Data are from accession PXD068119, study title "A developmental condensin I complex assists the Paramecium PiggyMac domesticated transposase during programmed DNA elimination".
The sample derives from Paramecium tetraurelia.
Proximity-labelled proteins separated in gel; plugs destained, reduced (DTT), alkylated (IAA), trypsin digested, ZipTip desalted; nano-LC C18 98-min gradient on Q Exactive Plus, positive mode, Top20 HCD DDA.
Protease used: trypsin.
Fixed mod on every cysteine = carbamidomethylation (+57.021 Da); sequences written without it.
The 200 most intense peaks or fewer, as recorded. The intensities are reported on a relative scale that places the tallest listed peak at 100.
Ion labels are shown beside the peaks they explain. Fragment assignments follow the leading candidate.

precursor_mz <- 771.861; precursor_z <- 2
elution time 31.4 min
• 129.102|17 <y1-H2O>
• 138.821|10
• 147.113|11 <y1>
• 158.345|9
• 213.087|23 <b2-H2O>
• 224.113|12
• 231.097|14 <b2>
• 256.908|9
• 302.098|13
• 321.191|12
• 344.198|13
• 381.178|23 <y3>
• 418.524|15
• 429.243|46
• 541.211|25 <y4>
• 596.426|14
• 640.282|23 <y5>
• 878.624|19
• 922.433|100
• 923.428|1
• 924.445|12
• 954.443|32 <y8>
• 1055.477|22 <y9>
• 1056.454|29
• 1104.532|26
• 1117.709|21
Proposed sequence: ETVSATSNIVCM[Oxidation]SK
Match probability: 0.99
Competing matches: none found
Mods: oxidation on M12 | Chemical formula: C61H107N17O25S2 | Share of listed intensity explained: 35% | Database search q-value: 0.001 | Observed mass: 1541.707 Da | Residues whose order the peaks leave open: E1-T2, V3-A5, S7-I9, M12-S13